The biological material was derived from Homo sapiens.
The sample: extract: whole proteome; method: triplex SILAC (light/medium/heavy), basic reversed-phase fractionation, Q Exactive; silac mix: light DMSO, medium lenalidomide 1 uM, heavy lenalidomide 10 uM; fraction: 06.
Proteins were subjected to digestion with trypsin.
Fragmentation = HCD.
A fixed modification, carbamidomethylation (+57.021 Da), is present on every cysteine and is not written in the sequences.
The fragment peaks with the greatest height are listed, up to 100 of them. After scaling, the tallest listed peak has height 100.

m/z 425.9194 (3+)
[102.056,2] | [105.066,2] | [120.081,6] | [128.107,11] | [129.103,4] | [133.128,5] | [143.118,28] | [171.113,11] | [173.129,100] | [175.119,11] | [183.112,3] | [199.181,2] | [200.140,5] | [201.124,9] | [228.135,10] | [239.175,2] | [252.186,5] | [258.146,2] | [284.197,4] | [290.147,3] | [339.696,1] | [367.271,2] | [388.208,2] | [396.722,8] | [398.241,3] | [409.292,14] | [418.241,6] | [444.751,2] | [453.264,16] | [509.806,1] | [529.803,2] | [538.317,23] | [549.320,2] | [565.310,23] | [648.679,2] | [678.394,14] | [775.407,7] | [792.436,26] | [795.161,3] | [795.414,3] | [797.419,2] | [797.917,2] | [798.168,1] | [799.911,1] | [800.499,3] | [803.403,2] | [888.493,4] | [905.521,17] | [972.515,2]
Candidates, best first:
1) SIGILNIFKDR [99%]
Molecular formula: C58H98N16O16; Source protein: Maestro heat-like repeat-containing protein family member 1 (MROH1, Q8NDA8); Species: Homo sapiens
Ions assigned: {"175.119": "y1 +R", "290.147": "y2 +D", "418.241": "y3 +K", "565.310": "y4 +F", "678.394": "y5 +I", "792.436": "y6 +N", "396.722": "y6^2+", "905.521": "y7 +L", "453.264": "y7^2+", "509.806": "y8^2+ +I", "538.317": "y9^2+ +G", "201.124": "b2 +SI", "258.146": "b3 +G", "775.407": "y6-17", "388.208": "y6-17^2+", "888.493": "y7-17", "444.751": "y7-17^2+", "529.803": "y9-17^2+", "183.112": "b2-18", "173.129": "a2", "143.118": "IG-28 internal", "171.113": "IG internal", "200.140": "LN-28 internal", "228.135": "LN internal", "284.197": "IGI internal", "398.241": "GILN internal", "120.081": "imm. F"}